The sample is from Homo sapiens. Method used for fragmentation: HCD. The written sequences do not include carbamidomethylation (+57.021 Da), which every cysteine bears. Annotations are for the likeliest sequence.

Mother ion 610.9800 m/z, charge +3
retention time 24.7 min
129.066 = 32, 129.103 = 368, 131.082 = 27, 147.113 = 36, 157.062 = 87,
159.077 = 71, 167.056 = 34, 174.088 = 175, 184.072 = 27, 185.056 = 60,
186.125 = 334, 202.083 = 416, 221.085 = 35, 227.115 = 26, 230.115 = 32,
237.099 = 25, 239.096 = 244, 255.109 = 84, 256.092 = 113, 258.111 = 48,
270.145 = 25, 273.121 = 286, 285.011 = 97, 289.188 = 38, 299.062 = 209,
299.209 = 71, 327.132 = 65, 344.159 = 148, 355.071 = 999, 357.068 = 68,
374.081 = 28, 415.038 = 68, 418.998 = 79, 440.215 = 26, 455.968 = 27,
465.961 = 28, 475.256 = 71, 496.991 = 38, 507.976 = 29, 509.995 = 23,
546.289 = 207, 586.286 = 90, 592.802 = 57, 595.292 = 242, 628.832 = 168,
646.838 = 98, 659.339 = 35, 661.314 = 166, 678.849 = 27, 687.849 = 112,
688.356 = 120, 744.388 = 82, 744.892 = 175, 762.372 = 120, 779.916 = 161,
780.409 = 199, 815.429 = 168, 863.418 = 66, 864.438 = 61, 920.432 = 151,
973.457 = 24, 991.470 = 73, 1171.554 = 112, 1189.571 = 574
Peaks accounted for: 129.066: AG internal, 129.103: y1-H2O, 131.082: SA-CO internal, 147.113: y1, 159.077: SA internal, 174.088: a2, 184.072: b2-H2O, 185.056: b2-NH3, 186.125: GK internal, 202.083: b2, 230.115: SAA internal, 255.109: b3-H2O, 256.092: b3-NH3, 258.111: AGE internal, 270.145: PTA internal, 273.121: b3, 289.188: y3, 299.209: LGK internal, 327.132: b4-NH3, 344.159: b4, 440.215: b5-NH3, 475.256: y5, 546.289: y6, 586.286: y13-H2O++, 595.292: y13++, 659.339: y14++, 661.314: y7, 678.849: b15++, 687.849: y15++, 688.356: y15++ 13C, 744.388: y16++, 762.372: y8, 779.916: y17++, 815.429: y18++, 863.418: y9, 920.432: y10, 973.457: y11-H2O, 991.470: y11, 1171.554: y13-H2O, 1189.571: y13
Match: NSAALGKPTAGTTDAGEAAK
P(correct): 0.99
Calculated mass: 1829.9119 Da
Error: +3.4 ppm
Intensity explained: 64%
Bond coverage: 15 of 19
Stretches of unproven order: N1-S2, P8-T9, G16-E17